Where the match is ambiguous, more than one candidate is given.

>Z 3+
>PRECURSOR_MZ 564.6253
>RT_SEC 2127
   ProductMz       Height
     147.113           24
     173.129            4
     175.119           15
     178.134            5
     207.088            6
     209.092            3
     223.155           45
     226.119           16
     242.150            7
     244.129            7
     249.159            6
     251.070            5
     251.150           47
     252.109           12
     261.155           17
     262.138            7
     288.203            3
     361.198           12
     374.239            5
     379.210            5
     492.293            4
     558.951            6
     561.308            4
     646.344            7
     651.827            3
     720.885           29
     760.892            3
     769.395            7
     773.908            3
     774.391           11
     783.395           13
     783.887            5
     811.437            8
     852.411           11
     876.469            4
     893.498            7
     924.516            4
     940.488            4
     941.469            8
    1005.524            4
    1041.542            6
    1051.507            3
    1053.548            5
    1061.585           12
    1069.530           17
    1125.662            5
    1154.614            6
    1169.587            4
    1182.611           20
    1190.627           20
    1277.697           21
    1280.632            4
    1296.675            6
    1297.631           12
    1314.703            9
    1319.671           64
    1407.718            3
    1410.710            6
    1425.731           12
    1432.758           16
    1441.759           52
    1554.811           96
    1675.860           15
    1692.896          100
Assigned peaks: 175.119 [y1], 893.498 [y7], 561.308 [y9²⁺], 1277.697 [y11], 720.885 [y12²⁺], 1554.811 [y13], 252.109 [b2], 876.469 [y7-NH3], 769.395 [y13-NH3²⁺], 558.951 [precursor-NH3³⁺]
Candidate: HNYGVVESFTVQRR
Confidence: 90%
Modified residues: none; Precursor mass error: +0.1 ppm; Intensity explained: 22%; Bond coverage: 6 of 13; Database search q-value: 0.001; Source protein: HLA class II histocompatibility antigen, DRB1 beta chain (HLA-DRB1, P01911); Taxon: Homo sapiens; Stretches of unproven order: G4-V5, V6-E7, S8-R13

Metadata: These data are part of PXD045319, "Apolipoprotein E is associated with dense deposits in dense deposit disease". Taxonomy: Homo sapiens. The sample: material: laser-microdissected glomeruli (FFPE kidney biopsy); clinical group: C3 glomerulonephritis. The sample was digested using trypsin.